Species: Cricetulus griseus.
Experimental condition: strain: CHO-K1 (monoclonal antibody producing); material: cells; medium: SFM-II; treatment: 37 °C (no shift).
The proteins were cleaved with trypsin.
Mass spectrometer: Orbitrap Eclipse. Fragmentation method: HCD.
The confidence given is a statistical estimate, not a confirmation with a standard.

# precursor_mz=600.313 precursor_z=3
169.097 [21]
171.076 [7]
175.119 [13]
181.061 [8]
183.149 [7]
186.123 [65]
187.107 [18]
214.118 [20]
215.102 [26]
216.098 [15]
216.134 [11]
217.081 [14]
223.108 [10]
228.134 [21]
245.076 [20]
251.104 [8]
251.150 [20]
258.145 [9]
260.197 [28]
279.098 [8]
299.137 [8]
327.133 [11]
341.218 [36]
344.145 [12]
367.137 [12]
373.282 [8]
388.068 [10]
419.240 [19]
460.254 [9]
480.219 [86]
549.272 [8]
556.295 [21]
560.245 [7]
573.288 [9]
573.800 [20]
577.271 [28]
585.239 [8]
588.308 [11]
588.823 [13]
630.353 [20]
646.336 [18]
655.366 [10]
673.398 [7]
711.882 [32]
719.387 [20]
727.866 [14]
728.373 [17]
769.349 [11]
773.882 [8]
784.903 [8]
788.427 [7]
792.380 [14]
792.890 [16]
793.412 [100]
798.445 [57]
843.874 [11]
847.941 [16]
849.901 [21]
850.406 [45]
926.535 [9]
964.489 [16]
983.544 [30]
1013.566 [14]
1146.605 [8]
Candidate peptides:
1. NVYYLTEKDKEIQR (confident, 99%)
Chemical formula: C80H127N21O26
Intensity explained: 25%
Bonds covered: 7 of 13
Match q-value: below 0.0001
Neutral mass: 1797.917 Da
Residues the ladder does not order: N1-V2, T6-K8, K10-Q13
Peaks accounted for: 175.119 = y1 | 673.398 = y5 | 788.427 = y6 | 1146.605 = y9 | 573.800 = y9++ | 630.353 = y10++ | 711.882 = y11++ | 793.412 = y12++ | 214.118 = b2 | 784.903 = y12-NH3++ | 186.123 = a2
Likely co-fragmented peptide: VDEYDYSKPIQGQQK (3+, m/z 599.96): 215.102 = b2 | 344.145 = b3 | 460.254 = y4 | 588.308 = y5 | 798.445 = y7 | 926.535 = y8 | 1013.566 = y9